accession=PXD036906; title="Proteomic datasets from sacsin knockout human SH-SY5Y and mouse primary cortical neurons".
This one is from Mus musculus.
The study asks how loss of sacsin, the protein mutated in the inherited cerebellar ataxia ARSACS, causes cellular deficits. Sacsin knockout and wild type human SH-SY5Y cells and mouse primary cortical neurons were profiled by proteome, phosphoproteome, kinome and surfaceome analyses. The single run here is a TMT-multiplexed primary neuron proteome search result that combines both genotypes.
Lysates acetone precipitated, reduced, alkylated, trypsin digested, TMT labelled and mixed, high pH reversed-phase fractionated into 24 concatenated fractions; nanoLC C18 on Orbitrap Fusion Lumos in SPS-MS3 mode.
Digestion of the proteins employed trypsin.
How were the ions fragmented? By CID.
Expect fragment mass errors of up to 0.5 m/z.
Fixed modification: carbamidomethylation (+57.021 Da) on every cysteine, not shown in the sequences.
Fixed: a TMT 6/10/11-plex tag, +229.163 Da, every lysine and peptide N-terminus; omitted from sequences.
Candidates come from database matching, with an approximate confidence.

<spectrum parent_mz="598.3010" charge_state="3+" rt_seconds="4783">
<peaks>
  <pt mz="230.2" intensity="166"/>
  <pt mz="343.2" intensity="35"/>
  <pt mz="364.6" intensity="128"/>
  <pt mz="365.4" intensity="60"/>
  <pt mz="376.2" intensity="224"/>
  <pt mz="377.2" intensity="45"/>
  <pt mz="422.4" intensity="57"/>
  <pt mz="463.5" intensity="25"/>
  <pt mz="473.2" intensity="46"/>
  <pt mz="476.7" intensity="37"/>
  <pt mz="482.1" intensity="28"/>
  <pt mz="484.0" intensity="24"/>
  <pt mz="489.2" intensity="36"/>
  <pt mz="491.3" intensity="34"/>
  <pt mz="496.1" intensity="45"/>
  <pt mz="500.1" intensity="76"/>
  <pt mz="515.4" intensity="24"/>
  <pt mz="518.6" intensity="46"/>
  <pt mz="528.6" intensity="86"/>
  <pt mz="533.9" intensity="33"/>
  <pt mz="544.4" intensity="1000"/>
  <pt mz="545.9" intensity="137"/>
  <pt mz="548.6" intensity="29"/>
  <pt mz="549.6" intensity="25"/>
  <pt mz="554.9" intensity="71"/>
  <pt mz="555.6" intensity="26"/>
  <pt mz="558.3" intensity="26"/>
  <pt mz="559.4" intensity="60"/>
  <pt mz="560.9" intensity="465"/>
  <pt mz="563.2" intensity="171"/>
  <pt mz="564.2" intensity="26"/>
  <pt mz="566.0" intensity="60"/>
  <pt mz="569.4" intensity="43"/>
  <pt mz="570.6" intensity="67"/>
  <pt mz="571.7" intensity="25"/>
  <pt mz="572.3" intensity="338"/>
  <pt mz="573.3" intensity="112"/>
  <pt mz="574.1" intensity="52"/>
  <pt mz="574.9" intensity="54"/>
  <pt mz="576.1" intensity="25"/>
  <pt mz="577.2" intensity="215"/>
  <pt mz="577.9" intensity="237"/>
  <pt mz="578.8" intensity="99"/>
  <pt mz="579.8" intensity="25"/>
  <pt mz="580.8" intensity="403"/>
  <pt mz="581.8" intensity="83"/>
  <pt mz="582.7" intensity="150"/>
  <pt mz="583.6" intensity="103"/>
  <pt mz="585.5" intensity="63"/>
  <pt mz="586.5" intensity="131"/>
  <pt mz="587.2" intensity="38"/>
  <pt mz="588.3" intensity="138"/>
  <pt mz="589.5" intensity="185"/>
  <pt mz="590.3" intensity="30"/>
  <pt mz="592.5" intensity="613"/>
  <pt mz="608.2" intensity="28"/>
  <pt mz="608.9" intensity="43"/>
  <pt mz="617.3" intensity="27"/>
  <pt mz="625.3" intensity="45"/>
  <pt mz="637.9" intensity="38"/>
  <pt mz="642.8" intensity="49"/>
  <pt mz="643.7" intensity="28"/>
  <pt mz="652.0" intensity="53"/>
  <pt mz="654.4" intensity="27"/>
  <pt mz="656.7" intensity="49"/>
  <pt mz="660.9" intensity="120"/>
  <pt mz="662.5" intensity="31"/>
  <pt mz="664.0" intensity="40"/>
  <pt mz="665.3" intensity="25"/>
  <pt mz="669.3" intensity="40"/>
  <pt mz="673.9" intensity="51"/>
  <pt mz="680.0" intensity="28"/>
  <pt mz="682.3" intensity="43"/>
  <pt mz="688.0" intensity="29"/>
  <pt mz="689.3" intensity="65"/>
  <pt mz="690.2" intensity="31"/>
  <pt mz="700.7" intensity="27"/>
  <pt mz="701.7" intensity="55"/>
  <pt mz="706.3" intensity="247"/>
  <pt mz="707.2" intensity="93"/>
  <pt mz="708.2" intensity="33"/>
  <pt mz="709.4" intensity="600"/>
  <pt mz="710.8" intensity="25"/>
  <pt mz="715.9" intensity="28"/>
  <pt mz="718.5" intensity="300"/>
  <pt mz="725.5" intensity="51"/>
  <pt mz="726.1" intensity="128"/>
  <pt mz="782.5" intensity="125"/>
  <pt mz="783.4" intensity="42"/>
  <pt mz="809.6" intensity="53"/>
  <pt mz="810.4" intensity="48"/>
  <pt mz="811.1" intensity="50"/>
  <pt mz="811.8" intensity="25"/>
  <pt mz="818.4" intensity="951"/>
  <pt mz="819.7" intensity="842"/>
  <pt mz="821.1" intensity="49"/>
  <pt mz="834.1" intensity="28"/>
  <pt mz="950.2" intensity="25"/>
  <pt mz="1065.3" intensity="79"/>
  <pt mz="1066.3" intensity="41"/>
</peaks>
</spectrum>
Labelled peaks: 343.2 -> b1; 376.2 -> y1; 377.2 -> y1 M+1; 491.3 -> y2; 544.4 -> b7^2 or b3; 592.5 -> precursor-H2O^3; 706.3 -> y4; 709.4 -> b10^2; 726.1 -> y10^2
Putative IDs:
* ISNYGWDQSDK with a sodium ion in place of a proton (+21.982 Da) (unlocalised) 0.90
Source protein: Calcyclin-binding protein (Cacybp, Q9CXW3); Location: 76-86; Protein's organism: Mus musculus